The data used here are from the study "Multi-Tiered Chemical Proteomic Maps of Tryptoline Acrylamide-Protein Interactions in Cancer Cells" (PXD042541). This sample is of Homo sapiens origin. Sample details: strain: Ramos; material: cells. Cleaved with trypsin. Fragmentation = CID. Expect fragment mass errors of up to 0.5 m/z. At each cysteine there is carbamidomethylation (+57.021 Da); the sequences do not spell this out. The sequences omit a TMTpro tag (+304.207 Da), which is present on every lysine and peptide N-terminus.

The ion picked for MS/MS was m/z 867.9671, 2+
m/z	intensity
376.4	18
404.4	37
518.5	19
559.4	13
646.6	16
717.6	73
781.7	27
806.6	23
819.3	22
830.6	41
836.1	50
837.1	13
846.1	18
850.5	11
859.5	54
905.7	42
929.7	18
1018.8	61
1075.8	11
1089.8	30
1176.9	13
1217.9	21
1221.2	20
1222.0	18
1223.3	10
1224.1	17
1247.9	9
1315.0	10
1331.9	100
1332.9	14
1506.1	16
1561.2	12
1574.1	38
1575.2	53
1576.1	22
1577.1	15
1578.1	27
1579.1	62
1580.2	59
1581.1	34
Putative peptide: VNQCVIGTAQANR, 0.99
Mods: only the fixed ones
Monoisotopic mass: 1733.9167 Da
Matched intensity: 52%
Cleavages seen: 9 of 12
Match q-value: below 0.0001
Taxon: Homo sapiens
Order taken from the database: Q10-R13
Fragment matches: 376.4 (a_1) | 404.4 (b_1) | 518.5 (b_2) | 559.4 (y_5) | 646.6 (b_3) | 717.6 (y_7) | 806.6 (b_4) | 830.6 (y_8) | 859.5 (p-H2O^2) | 905.7 (b_5) | 929.7 (y_9) | 1018.8 (b_6) | 1075.8 (b_7) | 1089.8 (y_10) | 1176.9 (b_8) | 1217.9 (y_11) | 1247.9 (b_9) | 1331.9 (y_12) | 1332.9 (y_12 iso1)